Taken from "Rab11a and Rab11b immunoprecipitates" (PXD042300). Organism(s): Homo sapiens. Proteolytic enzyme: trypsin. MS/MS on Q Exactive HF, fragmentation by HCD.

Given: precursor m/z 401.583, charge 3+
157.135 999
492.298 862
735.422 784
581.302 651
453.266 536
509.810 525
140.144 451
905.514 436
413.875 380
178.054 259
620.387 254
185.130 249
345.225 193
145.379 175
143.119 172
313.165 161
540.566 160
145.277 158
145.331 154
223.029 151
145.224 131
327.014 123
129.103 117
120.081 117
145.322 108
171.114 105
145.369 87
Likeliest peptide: ALLGLDKFLGR, firm
Theoretical neutral mass: 1201.7183 Da
Bonds covered: 6 of 10
Protein: Rab11 family-interacting protein 1 (RAB11FIP1, Q6WKZ4)
Protein positions: 96-106
Taxon: Homo sapiens
Neutral mass: 1201.727 Da
Peak annotations: 120.081 = immonium F, 143.119 = LG-CO internal, 157.135 = a2, 171.114 = LG internal, 185.130 = b2, 345.225 = y3, 453.266 = y8++, 492.298 = y4, 509.810 = y9++, 620.387 = y5, 735.422 = y6, 905.514 = y8